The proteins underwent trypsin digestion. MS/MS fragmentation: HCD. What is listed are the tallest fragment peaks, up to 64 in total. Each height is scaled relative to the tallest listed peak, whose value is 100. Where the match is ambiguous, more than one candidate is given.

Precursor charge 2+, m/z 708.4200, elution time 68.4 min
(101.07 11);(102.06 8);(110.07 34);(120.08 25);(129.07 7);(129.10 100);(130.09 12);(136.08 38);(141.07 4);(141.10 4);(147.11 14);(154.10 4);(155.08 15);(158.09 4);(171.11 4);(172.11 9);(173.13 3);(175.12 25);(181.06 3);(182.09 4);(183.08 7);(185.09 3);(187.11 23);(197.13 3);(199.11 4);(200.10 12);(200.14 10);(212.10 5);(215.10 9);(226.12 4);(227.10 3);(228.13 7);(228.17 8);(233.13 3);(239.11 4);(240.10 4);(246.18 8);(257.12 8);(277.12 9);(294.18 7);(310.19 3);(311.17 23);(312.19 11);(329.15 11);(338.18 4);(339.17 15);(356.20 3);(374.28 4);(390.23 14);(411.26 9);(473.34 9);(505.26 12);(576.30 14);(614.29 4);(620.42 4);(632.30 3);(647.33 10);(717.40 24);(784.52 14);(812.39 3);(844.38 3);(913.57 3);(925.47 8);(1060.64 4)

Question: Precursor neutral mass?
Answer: It comes to 1414.825 Da, via (m/z − 1.00728) × 2.

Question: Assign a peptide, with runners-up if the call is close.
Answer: QAGVFEPTIVKVK
Chance of being right: 99%

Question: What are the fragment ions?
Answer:
129.10  y1-H2O
120.08  Imm-F
339.17  b4-NH3
784.52  y7
147.11  y1
200.10  b2
130.09  y1-NH3
312.19  internal PTI
101.07  a1
172.11  a2
411.26  internal PTIV
473.34  y4
246.18  y2
925.47  b9-H2O
228.17  y2-H2O
257.12  b3
102.06  Imm-E
294.18  internal PTI-H2O
228.13  internal AGV
183.08  b2-NH3
338.18  b4-H2O
182.09  b2-H2O
240.10  b3-NH3
374.28  y3
1060.64  y9
614.29  b6-H2O
239.11  b3-H2O
356.20  b4
913.57  y8
812.39  b8-H2O
632.30  b6

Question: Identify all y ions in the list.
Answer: y1, y2, y3, y4, y7, y8 and y9.

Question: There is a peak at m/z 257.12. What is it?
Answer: The signal at m/z 257.12 is annotated b3: the first 3 residues (QAG), charge 1+.